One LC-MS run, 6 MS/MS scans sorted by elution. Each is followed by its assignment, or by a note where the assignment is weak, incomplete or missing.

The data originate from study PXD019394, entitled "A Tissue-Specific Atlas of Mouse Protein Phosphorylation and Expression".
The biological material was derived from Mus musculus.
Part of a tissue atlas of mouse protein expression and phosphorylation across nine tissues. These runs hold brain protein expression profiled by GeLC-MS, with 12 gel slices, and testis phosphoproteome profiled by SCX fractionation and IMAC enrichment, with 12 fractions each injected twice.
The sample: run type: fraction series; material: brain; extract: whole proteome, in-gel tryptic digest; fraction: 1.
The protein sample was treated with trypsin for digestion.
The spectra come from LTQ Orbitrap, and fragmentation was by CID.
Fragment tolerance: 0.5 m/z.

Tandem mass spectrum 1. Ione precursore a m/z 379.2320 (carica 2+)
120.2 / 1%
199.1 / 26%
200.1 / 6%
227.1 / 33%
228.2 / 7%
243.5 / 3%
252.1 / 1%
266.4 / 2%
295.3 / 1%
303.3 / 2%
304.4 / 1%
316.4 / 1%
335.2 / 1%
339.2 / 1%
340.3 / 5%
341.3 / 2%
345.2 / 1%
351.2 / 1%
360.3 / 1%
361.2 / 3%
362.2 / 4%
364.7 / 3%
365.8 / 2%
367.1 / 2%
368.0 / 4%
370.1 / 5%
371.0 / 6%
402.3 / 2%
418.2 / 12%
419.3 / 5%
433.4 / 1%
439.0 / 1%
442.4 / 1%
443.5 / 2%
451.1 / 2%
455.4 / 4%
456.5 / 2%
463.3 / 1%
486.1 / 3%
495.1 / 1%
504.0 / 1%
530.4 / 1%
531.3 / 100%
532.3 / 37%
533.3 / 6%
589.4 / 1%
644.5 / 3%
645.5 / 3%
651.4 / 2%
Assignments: 199.1 [a2], 227.1 [b2], 303.3 [y3], 340.3 [b3], 418.2 [y4], 455.4 [b4], 531.3 [y5], 532.3 [y5 M+1], 644.5 [y6]
Proposed peptide: LLLN[Deamidated]GAR (probable, 95%)
Monoisotopic mass: 756.4494 Da
Mass error: +0.1 ppm
Measured neutral mass: 756.449 Da
Residues the ladder does not order: G5-R7

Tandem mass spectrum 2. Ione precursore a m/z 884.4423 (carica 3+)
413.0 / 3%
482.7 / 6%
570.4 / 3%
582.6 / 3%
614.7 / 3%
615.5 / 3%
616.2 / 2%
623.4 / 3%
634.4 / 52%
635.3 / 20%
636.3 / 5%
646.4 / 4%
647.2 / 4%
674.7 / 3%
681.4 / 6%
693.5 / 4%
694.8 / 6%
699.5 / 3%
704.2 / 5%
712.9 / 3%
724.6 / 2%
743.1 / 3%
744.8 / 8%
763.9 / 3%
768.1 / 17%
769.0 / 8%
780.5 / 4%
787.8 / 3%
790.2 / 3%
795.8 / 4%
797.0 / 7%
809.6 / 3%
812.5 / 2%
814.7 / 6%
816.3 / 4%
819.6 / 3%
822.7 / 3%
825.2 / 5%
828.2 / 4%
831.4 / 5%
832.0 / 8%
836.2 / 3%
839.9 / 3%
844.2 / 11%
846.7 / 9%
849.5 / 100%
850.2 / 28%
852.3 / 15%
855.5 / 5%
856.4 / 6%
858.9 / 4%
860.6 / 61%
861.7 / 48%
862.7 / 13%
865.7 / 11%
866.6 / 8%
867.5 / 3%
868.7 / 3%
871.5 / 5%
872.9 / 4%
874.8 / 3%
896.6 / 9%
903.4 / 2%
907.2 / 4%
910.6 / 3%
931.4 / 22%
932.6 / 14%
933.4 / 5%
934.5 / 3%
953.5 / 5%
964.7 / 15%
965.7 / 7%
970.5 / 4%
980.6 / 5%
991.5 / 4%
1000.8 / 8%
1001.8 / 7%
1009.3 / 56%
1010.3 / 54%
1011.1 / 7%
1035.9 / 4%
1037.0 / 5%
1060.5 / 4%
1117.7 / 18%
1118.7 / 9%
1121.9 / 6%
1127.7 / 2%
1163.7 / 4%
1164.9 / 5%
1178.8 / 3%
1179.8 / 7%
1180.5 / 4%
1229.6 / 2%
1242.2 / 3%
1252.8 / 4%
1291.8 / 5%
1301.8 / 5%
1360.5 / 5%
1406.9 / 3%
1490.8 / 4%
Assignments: 634.4 [y5], 635.3 [y5 M+1], 693.5 [b6], 744.8 [y13++], 768.1 [b14++], 844.2 [y15++], 852.3 [b16-H2O++], 860.6 [y7], 865.7 [b8], 896.6 [b17++], 931.4 [y8], 932.6 [y8 M+1], 964.7 [b9], 965.7 [b9 M+1], 1000.8 [b19-H2O++], 1009.3 [b19++], 1035.9 [b10], 1060.5 [y9], 1117.7 [y10], 1118.7 [y10 M+1], 1163.7 [b11], 1291.8 [b12], 1406.9 [b13]
Proposed peptide: VLRPQVTAVAQQN[Deamidated]QGEAPEPQDM[Oxidation]K (probable, 85%); or VLRPQVTAVAQQNQ[Deamidated]GEAPEPQDM[Oxidation]K (outside chance, 10%)
Monoisotopic mass: 2650.3021 Da
Mass error: +1.1 ppm
Measured neutral mass: 2650.305 Da
Residues the ladder does not order: V1-V6, T7-A8, P18-E19, P20-K24

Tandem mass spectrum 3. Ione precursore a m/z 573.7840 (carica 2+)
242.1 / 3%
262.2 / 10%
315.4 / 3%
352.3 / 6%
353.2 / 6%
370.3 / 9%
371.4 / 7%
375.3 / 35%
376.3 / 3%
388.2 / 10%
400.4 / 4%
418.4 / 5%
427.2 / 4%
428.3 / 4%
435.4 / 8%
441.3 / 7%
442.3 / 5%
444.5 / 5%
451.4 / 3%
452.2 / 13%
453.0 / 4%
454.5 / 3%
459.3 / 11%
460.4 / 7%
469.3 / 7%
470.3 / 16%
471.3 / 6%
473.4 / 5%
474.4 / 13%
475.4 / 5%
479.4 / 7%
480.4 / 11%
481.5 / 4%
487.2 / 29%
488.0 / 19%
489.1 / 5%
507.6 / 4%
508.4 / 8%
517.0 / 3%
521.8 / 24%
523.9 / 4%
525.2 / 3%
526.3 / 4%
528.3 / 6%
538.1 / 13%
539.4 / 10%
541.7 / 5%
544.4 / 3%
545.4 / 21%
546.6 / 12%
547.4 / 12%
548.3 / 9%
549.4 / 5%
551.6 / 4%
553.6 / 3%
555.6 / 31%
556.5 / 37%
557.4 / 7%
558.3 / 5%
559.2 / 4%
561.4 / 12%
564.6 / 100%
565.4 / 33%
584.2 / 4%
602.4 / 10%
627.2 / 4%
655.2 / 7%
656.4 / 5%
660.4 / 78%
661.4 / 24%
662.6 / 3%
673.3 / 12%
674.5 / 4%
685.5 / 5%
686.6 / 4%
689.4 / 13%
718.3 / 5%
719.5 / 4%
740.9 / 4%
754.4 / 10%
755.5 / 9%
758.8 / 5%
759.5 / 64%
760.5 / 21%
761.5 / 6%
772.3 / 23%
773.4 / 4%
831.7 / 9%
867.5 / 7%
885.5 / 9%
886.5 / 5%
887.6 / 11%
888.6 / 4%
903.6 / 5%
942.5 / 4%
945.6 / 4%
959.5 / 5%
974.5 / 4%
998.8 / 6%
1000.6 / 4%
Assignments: 242.1 [b3-H2O], 262.2 [y2], 370.3 [b4-H2O], 375.3 [y3], 376.3 [y3 M+1], 388.2 [b4], 469.3 [b5-H2O], 470.3 [b5-NH3], 471.3 [b5-NH3 M+1], 474.4 [y4], 475.4 [y4 M+1], 487.2 [b5], 528.3 [y5-NH3], 545.4 [y5], 564.6 [precursor-H2O++], 602.4 [b6], 655.2 [b7-H2O], 660.4 [y6], 661.4 [y6 M+1], 673.3 [b7], 674.5 [b7 M+1], 754.4 [b8-H2O], 759.5 [y7], 760.5 [y7 M+1], 772.3 [b8], 773.4 [b8 M+1], 867.5 [b9-H2O], 885.5 [b9], 886.5 [b9 M+1], 887.6 [y8], 888.6 [y8 M+1], 974.5 [y9], 1000.6 [b10]
Proposed peptide: N[Deamidated]GSQVDAVLDK (secure, 98%)
Monoisotopic mass: 1145.5564 Da
Mass error: -2.6 ppm
Measured neutral mass: 1145.553 Da
Residues the ladder does not order: N1-G2

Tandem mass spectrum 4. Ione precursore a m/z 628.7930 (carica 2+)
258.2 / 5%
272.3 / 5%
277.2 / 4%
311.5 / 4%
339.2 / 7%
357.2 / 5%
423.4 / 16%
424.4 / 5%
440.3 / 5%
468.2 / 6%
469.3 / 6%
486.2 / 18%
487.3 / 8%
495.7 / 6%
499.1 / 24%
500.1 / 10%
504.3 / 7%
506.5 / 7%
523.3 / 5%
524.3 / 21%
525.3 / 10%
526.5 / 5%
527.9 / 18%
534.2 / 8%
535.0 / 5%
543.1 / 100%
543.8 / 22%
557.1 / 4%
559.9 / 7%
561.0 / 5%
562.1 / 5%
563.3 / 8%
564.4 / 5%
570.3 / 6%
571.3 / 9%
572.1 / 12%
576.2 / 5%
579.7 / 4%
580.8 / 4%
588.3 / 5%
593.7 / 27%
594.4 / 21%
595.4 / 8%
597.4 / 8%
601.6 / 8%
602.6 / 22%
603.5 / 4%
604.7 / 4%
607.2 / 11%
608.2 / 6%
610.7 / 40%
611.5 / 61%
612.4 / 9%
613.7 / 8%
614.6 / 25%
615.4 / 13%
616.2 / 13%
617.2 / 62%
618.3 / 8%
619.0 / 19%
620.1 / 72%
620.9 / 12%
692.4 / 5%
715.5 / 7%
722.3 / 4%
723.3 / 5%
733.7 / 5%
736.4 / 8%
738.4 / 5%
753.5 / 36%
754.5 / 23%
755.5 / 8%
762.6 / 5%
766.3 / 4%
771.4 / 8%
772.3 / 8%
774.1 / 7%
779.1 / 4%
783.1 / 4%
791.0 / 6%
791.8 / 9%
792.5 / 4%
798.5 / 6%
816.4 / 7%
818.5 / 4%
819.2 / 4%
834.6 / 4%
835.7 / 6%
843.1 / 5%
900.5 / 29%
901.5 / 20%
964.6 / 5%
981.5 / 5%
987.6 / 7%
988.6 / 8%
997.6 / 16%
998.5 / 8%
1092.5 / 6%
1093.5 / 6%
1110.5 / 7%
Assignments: 258.2 [y2-H2O], 339.2 [b4-H2O], 357.2 [b4], 423.4 [y3], 424.4 [y3 M+1], 486.2 [b5-H2O], 504.3 [b5], 524.3 [y4], 525.3 [y4 M+1], 543.1 [y9++], 571.3 [y10++], 620.1 [precursor-H2O++], 736.4 [y6-NH3], 753.5 [y6], 754.5 [y6 M+1], 816.4 [b8-H2O], 900.5 [y7], 901.5 [y7 M+1], 981.5 [b9], 987.6 [y8], 1092.5 [b10-H2O], 1093.5 [b10-NH3], 1110.5 [b10]
Proposed peptide: N[Deamidated]GPSFQTTFEK (secure, 99%)
Monoisotopic mass: 1255.5721 Da
Mass error: -0.5 ppm
Measured neutral mass: 1255.571 Da
Residues the ladder does not order: Q6-T7

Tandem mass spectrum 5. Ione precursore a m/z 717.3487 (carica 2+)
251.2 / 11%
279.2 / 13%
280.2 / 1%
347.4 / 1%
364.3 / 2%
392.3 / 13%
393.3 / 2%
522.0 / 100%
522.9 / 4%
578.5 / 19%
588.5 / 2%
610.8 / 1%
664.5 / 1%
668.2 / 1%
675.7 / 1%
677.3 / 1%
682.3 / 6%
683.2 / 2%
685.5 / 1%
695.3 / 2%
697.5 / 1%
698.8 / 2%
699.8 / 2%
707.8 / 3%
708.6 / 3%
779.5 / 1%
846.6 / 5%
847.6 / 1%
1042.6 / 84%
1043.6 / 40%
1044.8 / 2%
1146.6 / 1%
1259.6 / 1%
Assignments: 251.2 [a2], 279.2 [b2], 364.3 [a3], 392.3 [b3], 393.3 [b3 M+1], 522.0 [y8++], 578.5 [y9++], 588.5 [b5], 846.6 [y6], 847.6 [y6 M+1], 1042.6 [y8], 1043.6 [y8 M+1], 1146.6 [b9]
Proposed peptide: DYIPVDQE[Carbamidomethyl]ELR (outside chance, 30%); or DYIPVDQEE[Carbamidomethyl]LR (outside chance, 30%); or DYIPVD[Carbamidomethyl]QEELR (outside chance, 15%)
Measured neutral mass: 1432.683 Da

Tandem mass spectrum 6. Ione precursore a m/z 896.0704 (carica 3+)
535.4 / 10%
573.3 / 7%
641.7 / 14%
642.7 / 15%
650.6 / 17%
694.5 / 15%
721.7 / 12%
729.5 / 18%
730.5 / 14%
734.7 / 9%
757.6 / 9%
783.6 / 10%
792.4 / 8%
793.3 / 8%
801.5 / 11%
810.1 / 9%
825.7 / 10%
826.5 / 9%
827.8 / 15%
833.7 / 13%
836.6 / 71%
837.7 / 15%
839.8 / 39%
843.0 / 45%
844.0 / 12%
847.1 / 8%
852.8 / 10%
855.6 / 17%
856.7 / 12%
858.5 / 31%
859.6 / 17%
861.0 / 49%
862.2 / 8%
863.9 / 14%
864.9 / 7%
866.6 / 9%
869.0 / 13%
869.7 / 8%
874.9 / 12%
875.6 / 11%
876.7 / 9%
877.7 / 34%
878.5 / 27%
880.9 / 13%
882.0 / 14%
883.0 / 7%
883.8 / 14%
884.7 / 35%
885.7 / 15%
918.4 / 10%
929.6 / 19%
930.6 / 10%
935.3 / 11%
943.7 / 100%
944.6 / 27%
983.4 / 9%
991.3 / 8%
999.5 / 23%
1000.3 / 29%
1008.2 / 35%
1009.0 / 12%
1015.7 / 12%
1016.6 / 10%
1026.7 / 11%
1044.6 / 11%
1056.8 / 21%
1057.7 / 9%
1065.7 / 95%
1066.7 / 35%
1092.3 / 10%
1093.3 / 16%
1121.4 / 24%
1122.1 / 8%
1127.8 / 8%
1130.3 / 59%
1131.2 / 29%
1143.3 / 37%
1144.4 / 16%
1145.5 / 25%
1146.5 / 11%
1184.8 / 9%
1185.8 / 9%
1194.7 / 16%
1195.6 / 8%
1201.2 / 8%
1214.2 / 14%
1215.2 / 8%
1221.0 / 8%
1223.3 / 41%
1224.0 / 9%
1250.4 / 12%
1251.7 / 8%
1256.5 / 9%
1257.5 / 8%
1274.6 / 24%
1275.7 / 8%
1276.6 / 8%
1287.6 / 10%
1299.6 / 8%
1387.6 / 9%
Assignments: 535.4 [y5], 573.3 [y11++], 650.6 [b13++], 694.5 [y13++], 729.5 [y7], 801.5 [b8], 836.6 [y16++], 839.8 [y24+++], 858.5 [y8], 859.6 [y8 M+1], 929.6 [y9], 930.6 [y9 M+1], 943.7 [y18++], 1008.2 [y19++ or b20++], 1044.6 [y10], 1065.7 [y20++], 1130.3 [y21++], 1145.5 [y11], 1146.5 [y11 M+1], 1184.8 [b23++], 1194.7 [y22++], 1223.3 [y23++], 1274.6 [y12], 1275.7 [y12 M+1], 1299.6 [b13], 1387.6 [y13]
Proposed peptide: LGAGEEDEVN[Deamidated]GNLLETDAEGHSEATK (probable, 90%)
Monoisotopic mass: 2685.1889 Da
Mass error: +0.2 ppm
Measured neutral mass: 2685.189 Da
Residues the ladder does not order: L1-G2, D7-E8, V9-N10, G11-L13, G20-H21, S22-E23, A24-K26